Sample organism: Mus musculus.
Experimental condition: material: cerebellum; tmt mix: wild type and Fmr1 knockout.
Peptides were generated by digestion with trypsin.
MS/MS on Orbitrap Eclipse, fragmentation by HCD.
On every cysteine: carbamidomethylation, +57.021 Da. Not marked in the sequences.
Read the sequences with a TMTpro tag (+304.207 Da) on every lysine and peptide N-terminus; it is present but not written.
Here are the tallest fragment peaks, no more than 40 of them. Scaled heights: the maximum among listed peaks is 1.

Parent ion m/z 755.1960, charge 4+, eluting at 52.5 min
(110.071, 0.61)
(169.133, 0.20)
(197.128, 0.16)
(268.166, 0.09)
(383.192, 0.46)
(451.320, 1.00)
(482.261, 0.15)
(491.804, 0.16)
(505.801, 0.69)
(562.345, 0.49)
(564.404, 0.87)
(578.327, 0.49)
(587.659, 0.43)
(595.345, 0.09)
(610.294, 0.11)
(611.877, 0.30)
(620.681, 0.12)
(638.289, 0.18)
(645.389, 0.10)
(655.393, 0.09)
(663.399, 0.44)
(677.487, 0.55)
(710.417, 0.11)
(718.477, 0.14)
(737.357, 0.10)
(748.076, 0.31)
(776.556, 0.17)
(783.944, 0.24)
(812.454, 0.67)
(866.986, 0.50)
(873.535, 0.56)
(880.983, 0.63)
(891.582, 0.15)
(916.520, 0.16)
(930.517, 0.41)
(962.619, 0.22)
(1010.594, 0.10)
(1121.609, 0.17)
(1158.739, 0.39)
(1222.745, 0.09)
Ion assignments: y1 +K (451.32); y2 +I (564.40); y3 +L (677.49); y4 +V (776.56); y5 +D (891.58); y6 +A (962.62); y8 +PV (1158.74); b4 (663.40); b6 +PL (873.54); b7 +H (1010.59); b7++ (505.80); b9 +LV (1222.75); b9++ (611.88); b10++ +S (655.39); b12++ +QE (783.94); b13++ +G (812.45); b14++ +H (880.98); b14+++ (587.66); b15++ +V (930.52); b15+++ (620.68); b19++ (1121.61); b19+++ (748.08); b4-H2O (645.39); b11-H2O++ (710.42); internal-VP-CO (169.13); internal-VP (197.13); internal-PVA (268.17); internal-PVAD (383.19); internal-PVADV (482.26); internal-PVADVL (595.35); immonium H (110.07)
Proposed sequence: SGLTPLHLVSQEGHVPVADVLIK (99%)
Matched intensity: 82%
Bonds covered: 15 of 22
Observed mass: 3016.755 Da
Residues the ladder does not order: S1-T4, P5-L6, L8-V9, Q11-E12, P16-V17